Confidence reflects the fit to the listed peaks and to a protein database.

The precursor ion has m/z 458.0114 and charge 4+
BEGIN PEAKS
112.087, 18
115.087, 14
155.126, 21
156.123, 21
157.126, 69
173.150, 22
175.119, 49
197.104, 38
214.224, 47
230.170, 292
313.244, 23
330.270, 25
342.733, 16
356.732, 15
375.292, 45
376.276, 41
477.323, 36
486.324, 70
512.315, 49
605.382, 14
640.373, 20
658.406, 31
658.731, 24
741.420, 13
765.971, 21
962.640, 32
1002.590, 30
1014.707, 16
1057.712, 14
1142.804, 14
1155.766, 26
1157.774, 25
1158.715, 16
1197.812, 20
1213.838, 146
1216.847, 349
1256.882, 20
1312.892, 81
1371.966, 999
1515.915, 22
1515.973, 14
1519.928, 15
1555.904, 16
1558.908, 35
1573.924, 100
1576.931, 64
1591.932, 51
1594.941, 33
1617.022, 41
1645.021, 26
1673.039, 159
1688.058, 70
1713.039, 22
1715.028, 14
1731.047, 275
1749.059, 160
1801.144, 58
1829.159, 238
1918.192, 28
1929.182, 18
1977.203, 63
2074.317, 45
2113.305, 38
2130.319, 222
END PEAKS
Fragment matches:
- y1 +K[TMT6plex], 376.276
- y2 +T, 477.323
- y3 +Q, 605.382
- y4 +K[TMT6plex], 962.640
- b3-H3PO4, 512.315
- b4-H3PO4, 640.373
- imm R-NH3, 112.087
- tag ion, 230.170
Leading candidate: [TMT6plex]-RGS[Phospho]QEK[TMT6plex]QTK[TMT6plex] 0.90
PTMs: a TMT 6/10/11-plex tag on the N-terminus, phosphorylation on S3, a TMT 6/10/11-plex tag on K6 and a TMT 6/10/11-plex tag on K9
Chemical formula: C66[13C]12H137N19[15N]3O25P
Matched intensity: 11%
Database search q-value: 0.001
Observed mass: 1828.016 Da
Order not shown by the fragments: R1-E5

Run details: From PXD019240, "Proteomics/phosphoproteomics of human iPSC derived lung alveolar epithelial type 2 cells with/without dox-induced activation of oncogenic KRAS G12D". The material is from Homo sapiens. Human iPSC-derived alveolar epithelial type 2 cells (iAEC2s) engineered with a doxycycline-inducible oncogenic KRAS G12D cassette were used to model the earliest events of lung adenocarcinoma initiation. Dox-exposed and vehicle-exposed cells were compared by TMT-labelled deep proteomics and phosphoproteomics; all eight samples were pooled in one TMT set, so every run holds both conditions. Recorded for this sample: strain: iPSC line with NKX2-1 GFP and SFTPC tdTomato reporters; material: iPSC-derived alveolar epithelial type 2 cells; genotype: doxycycline-inducible KRAS G12D in AAVS1; extract: phosphopeptide enrichment; tmt mix: doxycycline vs vehicle. Peptides were generated by digestion with trypsin. Acquired on Q Exactive HF-X. The software merged each recognised isotope cluster into one peak at charge 1.